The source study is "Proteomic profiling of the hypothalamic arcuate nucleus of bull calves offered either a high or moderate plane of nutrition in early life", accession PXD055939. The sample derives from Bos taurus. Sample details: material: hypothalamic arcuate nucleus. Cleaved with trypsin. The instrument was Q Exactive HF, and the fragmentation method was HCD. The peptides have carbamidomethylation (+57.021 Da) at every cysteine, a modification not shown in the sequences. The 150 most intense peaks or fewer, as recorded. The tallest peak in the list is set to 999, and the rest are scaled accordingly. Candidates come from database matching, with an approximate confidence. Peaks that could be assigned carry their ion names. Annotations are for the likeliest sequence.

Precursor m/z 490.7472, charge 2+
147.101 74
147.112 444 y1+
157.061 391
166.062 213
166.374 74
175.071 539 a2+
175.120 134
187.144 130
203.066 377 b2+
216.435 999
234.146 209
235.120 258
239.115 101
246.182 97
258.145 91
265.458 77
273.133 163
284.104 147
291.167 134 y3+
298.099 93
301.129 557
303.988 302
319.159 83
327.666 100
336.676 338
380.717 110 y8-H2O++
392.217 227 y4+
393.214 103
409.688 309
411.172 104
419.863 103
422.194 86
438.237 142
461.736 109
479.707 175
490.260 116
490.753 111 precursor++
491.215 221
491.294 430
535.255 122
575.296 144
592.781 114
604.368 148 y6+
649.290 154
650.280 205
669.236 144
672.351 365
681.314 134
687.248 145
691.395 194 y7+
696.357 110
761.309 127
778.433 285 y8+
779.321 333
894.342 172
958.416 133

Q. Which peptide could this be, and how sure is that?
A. DSSSIVTSGK
Match confidence: 99%

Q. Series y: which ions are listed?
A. y1, y3, y4, y6, y7 and y8.

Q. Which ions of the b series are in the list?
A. b2.

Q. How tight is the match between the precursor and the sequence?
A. The mass error is -2.4 ppm, as the calculated m/z is 490.7484.

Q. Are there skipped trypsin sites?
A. Zero.